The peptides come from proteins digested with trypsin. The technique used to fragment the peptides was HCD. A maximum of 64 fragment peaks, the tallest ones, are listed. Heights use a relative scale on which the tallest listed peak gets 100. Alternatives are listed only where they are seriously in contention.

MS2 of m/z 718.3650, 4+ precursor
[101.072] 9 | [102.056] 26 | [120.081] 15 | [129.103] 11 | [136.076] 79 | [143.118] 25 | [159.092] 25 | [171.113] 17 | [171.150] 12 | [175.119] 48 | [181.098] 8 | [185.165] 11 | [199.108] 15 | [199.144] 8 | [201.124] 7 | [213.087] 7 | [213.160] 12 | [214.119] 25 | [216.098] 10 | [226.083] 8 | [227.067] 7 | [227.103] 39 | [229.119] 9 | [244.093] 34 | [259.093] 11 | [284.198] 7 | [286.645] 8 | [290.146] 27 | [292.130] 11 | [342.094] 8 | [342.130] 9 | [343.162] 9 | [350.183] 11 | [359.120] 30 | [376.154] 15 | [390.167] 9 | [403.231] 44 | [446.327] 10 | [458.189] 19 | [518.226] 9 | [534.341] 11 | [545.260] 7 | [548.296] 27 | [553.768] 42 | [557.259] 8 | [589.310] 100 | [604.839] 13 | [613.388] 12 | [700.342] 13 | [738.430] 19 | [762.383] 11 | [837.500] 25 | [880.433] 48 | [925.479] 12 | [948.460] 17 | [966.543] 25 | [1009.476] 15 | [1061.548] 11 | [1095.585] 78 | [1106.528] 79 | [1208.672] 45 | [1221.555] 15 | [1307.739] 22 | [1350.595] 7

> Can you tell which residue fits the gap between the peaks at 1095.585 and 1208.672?
The difference is 113.087, which corresponds to leucine or isoleucine (L/I), residue mass 113.084.

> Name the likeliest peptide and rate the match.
{"AVIIHGFVEELVVNEDPEYQWIDR": "firm"}

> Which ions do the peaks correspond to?
175.119 [y1] | 290.146 [y2] | 403.231 [y3] | 589.310 [y4] | 880.433 [y6] | 1009.476 [y7] | 1106.528 [y8] | 553.768 [y8^2] | 1221.555 [y9] | 1350.595 [y10] | 171.113 [b2] | 284.198 [b3] | 534.341 [b5] | 738.430 [b7] | 837.500 [b8] | 966.543 [b9] | 1095.585 [b10] | 548.296 [b10^2] | 1208.672 [b11] | 604.839 [b11^2] | 1307.739 [b12] | 286.645 [y4-NH3^2] | 700.342 [y5-NH3] | 350.183 [y5-H2O^2] | 545.260 [y8-NH3^2] | 143.118 [a2] | 171.150 [VV-CO internal] | 185.165 [VI-CO internal] | 199.108 [PE-CO internal] | 199.144 [VV internal] | 201.124 [VE-CO internal] | 213.087 [DP internal] | 213.160 [VI internal] | 214.119 [VN internal] | 216.098 [NE-CO internal] | 226.083 [NE-H2O internal] | 227.103 [PE internal] | 229.119 [VE internal] | 244.093 [NE internal] | 259.093 [EE internal] | 292.130 [YQ internal] | 342.130 [EDP internal] | 343.162 [VNE internal] | 359.120 [NED internal] | 390.167 [PEY internal] | 458.189 [VNED internal] | 518.226 [PEYQ internal] | 101.072 [Imm-Q] | 102.056 [Imm-E] | 120.081 [Imm-F] | 136.076 [Imm-Y] | 159.092 [Imm-W]

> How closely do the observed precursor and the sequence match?
From the calculated m/z, 718.3644, an error of +0.8 ppm follows.

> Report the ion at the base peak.
m/z 589.310 is labelled y4, which refers to the last 4 residues (WIDR), charge 1+.

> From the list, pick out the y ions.
y1, y2, y3, y4, y6, y7, y8, y9 and y10.